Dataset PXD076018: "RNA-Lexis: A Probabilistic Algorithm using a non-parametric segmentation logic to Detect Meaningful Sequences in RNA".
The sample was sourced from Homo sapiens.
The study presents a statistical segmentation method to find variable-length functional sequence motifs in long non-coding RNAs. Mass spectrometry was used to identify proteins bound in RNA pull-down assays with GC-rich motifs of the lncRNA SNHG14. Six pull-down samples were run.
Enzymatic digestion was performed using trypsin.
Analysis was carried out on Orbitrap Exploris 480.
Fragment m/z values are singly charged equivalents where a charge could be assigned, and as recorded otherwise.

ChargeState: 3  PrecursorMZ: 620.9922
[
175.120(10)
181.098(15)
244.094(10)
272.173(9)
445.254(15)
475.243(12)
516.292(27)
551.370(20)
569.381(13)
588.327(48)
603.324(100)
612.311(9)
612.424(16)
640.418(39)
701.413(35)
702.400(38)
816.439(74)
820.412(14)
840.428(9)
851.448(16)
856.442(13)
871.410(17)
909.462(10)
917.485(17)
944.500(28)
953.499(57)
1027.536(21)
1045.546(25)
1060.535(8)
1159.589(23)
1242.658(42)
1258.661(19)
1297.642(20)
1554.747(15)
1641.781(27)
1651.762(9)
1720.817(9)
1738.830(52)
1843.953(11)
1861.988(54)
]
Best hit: [+57.0215]-RNFILDQTNVSAAAQR [70%] / something else [30%]
Neutral mass: 1859.955 Da
Peak labels: 603.324 -> y6; 816.439 -> b6; 588.327 -> b4; 701.413 -> b5; 944.500 -> b7; 516.292 -> y5; 1045.546 -> b8; 1159.589 -> b9; 1027.536 -> b8-H2O; 1258.661 -> b10; 917.485 -> y9; 445.254 -> y4; 475.243 -> b3; 175.120 -> y1; 244.094 -> internal DQ